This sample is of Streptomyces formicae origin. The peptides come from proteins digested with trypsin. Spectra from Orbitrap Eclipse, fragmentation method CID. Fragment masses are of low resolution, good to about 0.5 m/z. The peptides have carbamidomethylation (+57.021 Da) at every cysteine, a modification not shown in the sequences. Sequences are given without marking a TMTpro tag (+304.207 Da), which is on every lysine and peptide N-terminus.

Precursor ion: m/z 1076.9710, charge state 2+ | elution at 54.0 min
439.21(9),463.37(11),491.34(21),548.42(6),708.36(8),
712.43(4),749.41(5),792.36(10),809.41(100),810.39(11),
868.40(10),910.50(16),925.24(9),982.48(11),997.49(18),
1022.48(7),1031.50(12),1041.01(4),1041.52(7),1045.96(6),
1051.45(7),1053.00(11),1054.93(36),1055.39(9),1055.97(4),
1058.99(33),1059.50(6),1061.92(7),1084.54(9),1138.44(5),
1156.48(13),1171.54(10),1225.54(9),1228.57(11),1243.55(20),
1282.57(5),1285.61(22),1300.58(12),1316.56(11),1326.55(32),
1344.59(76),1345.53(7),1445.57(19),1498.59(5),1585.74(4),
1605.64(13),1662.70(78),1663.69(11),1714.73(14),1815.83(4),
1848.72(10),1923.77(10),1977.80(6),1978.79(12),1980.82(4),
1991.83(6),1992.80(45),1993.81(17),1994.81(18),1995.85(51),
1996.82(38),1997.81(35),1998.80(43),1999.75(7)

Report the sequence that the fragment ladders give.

The precursor at m/z 1076.9710 with charge 2+ has a neutral mass of 2151.927 Da.

y-ion series, C-terminus onward, starting at 19.018 (water plus a proton):
y? 439.21: +420.19 = an unresolved gap
y? 712.43: +273.22 = maybe C(+57.02) + L/I, or S + W; order not shown
y? 809.41: +96.98 = P
y? 910.50: +101.09 = T
y? 997.49: +86.99 = S
y? 1084.54: +87.05 = S
y? 1171.54: +87.00 = S
y? 1228.57: +57.03 = G
y? 1285.61: +57.04 = G
y? 1445.57: +159.96 = C(+57.02)
y? 1605.64: +160.07 = C(+57.02)
y? 1662.70: +57.06 = G
From the last y ion to the whole peptide (MH+): 490.23 = W with the terminal +304.21

Reading from the N-terminal end, the b series starts at a proton (1.007):
b1 491.34: +490.33 = W with the terminal +304.21
b2 548.42: +57.08 = G
b3 708.36: +159.94 = C(+57.02)
b4 868.40: +160.04 = C(+57.02)
b? 982.48: +114.08 = tentatively N, or G + G
b? 1156.48: +174.00 = tentatively S + S
b? 1243.55: +87.07 = S
b? 1344.59: +101.04 = T
b? 1498.59: +154.00 = maybe G + P; order not shown
b? 1585.74: +87.15 = S
b? 1714.73: +128.99 = E
b? 1815.83: +101.10 = T
b? 1978.79: +162.96 = Y
Subtract the last b ion from the whole peptide (MH+, less water): 156.13 = R

Joining the ladders at b 1498.59 and y 712.43: 57.08 = G

Match = WGCCGGSSSTPGSETYR, mass (calc.) = 2151.927 Da.

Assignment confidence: secure
Fragment assignments: y3 (439.21), y6 (712.43), y7 (809.41), y8 (910.50), y9 (997.49), y10 (1084.54), y11 (1171.54), y12 (1228.57), y13 (1285.61), y14 (1445.57), y15 (1605.64), y16 (1662.70), b1 (491.34), b2 (548.42), b3 (708.36), b4 (868.40), b6 (982.48), b8 (1156.48), b9 (1243.55), b10 (1344.59), b12 (1498.59), b13 (1585.74), b14 (1714.73), b15 (1815.83), b16 (1978.79), y7-17 (792.36), b7-18 (1051.45), b8-18 (1138.44), b9-18 (1225.54), b10-18 (1326.55), a1 (463.37), a7 (1041.52), a10 (1316.56), y7 M+1 (810.39), b10 M+1 (1345.53), y16 M+1 (1663.69)